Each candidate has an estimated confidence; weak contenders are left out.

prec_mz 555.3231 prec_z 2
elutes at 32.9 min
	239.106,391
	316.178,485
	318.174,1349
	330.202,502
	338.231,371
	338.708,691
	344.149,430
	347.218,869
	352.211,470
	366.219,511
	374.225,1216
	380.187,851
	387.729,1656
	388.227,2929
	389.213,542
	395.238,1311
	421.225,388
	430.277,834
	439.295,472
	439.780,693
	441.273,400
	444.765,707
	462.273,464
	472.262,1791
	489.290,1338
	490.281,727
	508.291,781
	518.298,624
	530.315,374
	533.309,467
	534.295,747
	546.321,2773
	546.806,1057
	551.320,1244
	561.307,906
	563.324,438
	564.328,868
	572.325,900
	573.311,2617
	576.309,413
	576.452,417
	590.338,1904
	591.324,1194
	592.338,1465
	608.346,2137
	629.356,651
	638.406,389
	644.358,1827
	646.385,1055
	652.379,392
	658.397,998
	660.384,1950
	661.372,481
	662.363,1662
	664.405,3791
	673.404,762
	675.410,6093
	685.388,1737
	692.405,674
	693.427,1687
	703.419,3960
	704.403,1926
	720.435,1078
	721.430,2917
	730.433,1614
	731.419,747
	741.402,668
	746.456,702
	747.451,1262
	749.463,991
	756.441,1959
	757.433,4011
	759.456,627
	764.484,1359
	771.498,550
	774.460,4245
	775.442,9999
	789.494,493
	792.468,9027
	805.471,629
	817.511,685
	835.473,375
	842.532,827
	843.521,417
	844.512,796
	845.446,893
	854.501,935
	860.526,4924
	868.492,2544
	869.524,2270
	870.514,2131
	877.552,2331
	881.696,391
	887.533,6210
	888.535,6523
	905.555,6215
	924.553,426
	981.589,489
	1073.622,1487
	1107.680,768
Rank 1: QLKHTIALW
Estimated probability: 99%
Mods: none
Chemical formula: C53H84N14O12
Calculated mass: 1108.6393 Da
Matched intensity: 49%
Cleavages seen: 6 of 8
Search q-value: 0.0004
Protein match: E3 ubiquitin-protein ligase RNF213 (RNF213, Q63HN8)
Position in protein: 5071-5079
Organism: Homo sapiens
Precursor neutral mass: 1108.632 Da
Peak identities:
- y_2, 318.174
- b_6-H2O^2+, 352.211
- b_7-H2O^2+, 387.729
- b_7-NH3^2+, 388.227
- y_3, 389.213
- b_8-NH3^2+, 444.765
- b_4-H2O, 489.290
- b_4-NH3, 490.281
- precursor-H2O^2+, 546.321
- precursor-NH3^2+, 546.806
- b_5-H2O, 590.338
- b_5-NH3, 591.324
- b_5, 608.346
- a_6, 693.427
- b_6-H2O, 703.419
- b_6-NH3, 704.403
- b_6, 721.430
- b_7-H2O, 774.460
- b_7-NH3, 775.442
- b_7, 792.468
- y_7, 868.492
- a_8, 877.552
- b_8-H2O, 887.533
- b_8-NH3, 888.535
- b_8, 905.555
- y_8, 981.589

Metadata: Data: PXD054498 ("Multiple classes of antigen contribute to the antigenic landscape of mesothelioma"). Species: Homo sapiens. The sample: material: pleural effusion cells; clinical group: epithelioid malignant pleural mesothelioma; extract: HLA class I peptides (W6/32 immunoprecipitation). Proteolytic digestion was not part of the sample preparation. The experiment used Bruker Daltonics timsTOF series as its mass spectrometer.